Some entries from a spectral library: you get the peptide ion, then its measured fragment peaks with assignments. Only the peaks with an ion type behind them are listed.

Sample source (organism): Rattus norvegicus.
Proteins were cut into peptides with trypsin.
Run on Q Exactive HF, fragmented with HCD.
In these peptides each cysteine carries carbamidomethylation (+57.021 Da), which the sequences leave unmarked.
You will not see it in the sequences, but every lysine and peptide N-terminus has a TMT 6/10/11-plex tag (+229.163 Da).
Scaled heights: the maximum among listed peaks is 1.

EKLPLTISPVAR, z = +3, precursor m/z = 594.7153
(102.055, 0.17) immonium E;
(158.093, 0.14) y1-NH3;
(175.120, 0.88) y1;
(229.130, 0.14) y2-NH3;
(230.171, 1.00) cleaved tag;
(358.740, 0.37) b2^2;
(415.284, 0.83) b3^2;
(442.281, 0.19) y4;
(520.351, 0.35) b5^2;
(529.314, 0.30) y5;
(570.876, 0.36) b6^2;
(627.425, 0.19) b7^2;
(642.393, 0.20) y6;
(661.930, 0.21) b8-H2O^2;
(670.933, 0.50) b8^2;
(743.445, 0.54) y7;
(768.991, 0.15) b10^2;
(856.529, 0.15) y8;
(953.578, 0.68) y9
Estimated confidence: very strong